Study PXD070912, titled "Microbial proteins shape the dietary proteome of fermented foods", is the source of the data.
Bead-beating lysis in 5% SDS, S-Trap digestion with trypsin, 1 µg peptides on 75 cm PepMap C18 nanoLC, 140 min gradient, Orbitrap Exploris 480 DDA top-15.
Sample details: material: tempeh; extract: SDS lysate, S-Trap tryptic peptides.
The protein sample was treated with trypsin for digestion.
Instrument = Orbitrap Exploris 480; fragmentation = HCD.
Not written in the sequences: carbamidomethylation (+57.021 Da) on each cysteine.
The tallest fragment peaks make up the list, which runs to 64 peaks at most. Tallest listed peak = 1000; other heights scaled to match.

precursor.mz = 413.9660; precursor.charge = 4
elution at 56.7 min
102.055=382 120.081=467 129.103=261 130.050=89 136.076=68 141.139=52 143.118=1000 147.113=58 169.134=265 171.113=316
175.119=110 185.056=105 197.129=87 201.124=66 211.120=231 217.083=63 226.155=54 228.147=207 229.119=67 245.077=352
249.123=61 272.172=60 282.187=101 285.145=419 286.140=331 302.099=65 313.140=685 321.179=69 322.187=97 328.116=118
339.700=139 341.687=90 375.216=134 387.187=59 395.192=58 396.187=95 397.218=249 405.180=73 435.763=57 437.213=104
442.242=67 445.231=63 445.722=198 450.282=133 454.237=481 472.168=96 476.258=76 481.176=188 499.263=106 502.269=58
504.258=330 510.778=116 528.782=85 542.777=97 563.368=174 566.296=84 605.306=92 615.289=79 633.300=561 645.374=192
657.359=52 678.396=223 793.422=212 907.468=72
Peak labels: imm. E 102.055 | imm. F 120.081 | y1-H2O 129.103 | y1 147.113 | b2-NH3 211.120 | b2 228.147 | y4++ 282.187 | y5++ 339.700 | b3 375.216 | y6++ 397.218 | y7-H2O++ 445.231 | y7-NH3++ 445.722 | y3 450.282 | y7++ 454.237 | y8-NH3++ 502.269 | b4 504.258 | y8++ 510.778 | y4 563.368 | y9-H2O++ 566.296 | a5 605.306 | b5-H2O 615.289 | b5 633.300 | y5 678.396 | y6 793.422 | y7 907.468
Candidate: ARFEELNN[+0.9840]DLFRK
How sure: 99%
Alternatives: -
Theoretical neutral mass: 1651.8318 Da | Precursor mass error: +1.9 ppm | Share of listed intensity explained: 46% | Precursor neutral mass: 1651.835 Da | Residues whose order the peaks leave open: A1-R2, F11-R12